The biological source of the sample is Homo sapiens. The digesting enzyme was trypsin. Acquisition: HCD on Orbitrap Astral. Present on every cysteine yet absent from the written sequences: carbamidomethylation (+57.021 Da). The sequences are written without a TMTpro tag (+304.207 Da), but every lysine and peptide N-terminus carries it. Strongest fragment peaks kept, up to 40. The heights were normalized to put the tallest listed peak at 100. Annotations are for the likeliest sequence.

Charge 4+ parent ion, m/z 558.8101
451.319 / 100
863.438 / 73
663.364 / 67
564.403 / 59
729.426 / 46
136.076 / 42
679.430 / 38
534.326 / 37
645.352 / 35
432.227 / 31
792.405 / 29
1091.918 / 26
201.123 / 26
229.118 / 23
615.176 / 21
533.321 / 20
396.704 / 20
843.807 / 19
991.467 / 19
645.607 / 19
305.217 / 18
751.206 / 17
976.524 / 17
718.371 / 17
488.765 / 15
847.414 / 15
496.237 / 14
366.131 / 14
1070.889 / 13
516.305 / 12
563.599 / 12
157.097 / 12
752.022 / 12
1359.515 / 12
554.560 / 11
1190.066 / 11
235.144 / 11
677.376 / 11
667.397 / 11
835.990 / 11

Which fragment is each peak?
451.319 [y1 +K] | 564.403 [y2 +L] | 679.430 [y3 +D] | 663.364 [b4] | 792.405 [b5 +E] | 863.438 [b6 +A] | 976.524 [b7 +I] | 516.305 [b3-H2O] | 645.352 [b4-H2O] | 554.560 [parent-NH3++++] | 201.123 [DI-CO internal] | 229.118 [DI internal] | 366.131 [YSD internal] | 136.076 [Y immonium] | 305.217 [cleaved tag]

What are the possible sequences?
AGTEEAIVYSDIDLK (very strong)

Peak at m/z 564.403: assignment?
The peak at m/z 564.403 is y2: the last 2 residues (LK), charge 1+.

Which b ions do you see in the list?
b4, b5, b6 and b7.

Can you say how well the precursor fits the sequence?
Calculation gives m/z 558.8118, hence an error of -3.1 ppm.

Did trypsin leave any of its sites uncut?
Count: 0.